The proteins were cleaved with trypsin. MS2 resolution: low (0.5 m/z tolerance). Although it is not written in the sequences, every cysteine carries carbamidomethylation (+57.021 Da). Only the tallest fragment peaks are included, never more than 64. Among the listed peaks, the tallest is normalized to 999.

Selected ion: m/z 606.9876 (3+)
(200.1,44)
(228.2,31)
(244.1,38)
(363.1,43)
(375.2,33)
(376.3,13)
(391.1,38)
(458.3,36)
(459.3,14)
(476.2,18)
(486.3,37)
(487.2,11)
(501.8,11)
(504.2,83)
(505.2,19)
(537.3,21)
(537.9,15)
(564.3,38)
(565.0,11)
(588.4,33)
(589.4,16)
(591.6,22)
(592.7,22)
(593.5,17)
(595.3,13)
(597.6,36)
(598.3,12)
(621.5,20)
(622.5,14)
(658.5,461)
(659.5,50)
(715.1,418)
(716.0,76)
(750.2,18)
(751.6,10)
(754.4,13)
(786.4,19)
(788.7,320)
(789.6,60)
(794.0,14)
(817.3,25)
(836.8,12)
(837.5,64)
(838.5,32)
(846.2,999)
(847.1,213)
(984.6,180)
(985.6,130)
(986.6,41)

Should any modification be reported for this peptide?
Nope.

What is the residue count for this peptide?
A total of 17 residues.

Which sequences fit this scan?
{"GADFIIEAVAEDEALKK": "99%"}

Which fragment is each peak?
846.2: y15²⁺, 658.5: y12²⁺, 715.1: y13²⁺, 788.7: y14²⁺, 984.6: y9-H2O, 985.6: y9-H2O isotope, 504.2: b5, 363.1: a4, 244.1: b3, 391.1: b4, 486.3: b5-H2O, 588.4: y5, 817.3: b8, 537.3: y10²⁺, 505.2: b5 isotope, 589.4: y5 isotope, 487.2: b5-H2O isotope

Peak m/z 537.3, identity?
The ion y10²⁺ gives the peak at m/z 537.3; it corresponds to the last 10 residues (AVAEDEALKK), charge 2+.

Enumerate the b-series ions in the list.
b3, b4, b5 and b8.

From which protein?
3-hydroxybutyryl-CoA dehydrogenase (CHLRE_12g534350v5, A0A2K3D509), residues 83 to 99.

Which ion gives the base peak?
It is y15²⁺ at m/z 846.2: the last 15 residues (DFIIEAVAEDEALKK), charge 2+.